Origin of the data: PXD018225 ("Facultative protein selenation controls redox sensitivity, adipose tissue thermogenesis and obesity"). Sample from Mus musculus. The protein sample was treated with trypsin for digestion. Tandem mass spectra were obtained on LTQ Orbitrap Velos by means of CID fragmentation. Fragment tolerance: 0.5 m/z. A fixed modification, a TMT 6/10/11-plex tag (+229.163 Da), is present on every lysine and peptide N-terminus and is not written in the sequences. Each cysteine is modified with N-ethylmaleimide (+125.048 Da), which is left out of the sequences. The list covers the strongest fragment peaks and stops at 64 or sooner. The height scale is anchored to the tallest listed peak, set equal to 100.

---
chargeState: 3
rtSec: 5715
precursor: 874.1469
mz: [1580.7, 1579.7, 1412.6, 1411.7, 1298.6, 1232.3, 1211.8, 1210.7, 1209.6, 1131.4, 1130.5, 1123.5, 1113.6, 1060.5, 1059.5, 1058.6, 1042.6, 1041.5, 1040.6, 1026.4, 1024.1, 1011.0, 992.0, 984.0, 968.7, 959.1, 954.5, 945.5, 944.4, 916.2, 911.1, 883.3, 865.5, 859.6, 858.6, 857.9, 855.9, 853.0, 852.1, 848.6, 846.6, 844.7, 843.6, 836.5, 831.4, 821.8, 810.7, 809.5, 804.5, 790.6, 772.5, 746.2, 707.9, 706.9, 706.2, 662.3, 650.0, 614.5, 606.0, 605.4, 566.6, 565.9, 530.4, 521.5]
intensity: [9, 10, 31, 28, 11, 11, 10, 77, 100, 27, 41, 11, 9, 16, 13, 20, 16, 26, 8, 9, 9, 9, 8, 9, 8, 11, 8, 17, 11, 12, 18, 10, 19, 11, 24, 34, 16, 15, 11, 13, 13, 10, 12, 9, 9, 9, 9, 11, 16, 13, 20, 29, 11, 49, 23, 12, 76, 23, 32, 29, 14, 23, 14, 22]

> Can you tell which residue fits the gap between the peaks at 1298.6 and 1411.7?
With a residue mass of 113.1, leucine or isoleucine (L/I) matches the gap of 113.1.

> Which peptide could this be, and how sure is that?
MPDEPMEAPALPAPTAPIVSK (secure, 99%)

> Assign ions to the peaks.
772.5 = y5, 843.6 = y6, 1041.5 = y8, 521.5 = y8 2+, 1209.6 = y10, 605.4 = y10 2+, 746.2 = y13 2+, 1130.5 = b8, 1298.6 = b10, 650.0 = b10 2+, 1411.7 = b11, 706.2 = b11 2+, 790.6 = b13 2+, 1123.5 = b20 2+, 916.2 = b16-H2O 2+, 1042.6 = y8 M+1, 1131.4 = b8 M+1, 1210.7 = y10 M+1, 1412.6 = b11 M+1

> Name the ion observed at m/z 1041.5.
The peak at m/z 1041.5 is the ion y8, which here means the last 8 residues (PTAPIVSK), charge 1+.

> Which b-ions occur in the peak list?
b8, b10, b11, b13 and b20.

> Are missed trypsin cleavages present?
Zero.

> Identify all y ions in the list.
y5, y6, y8, y10 and y13.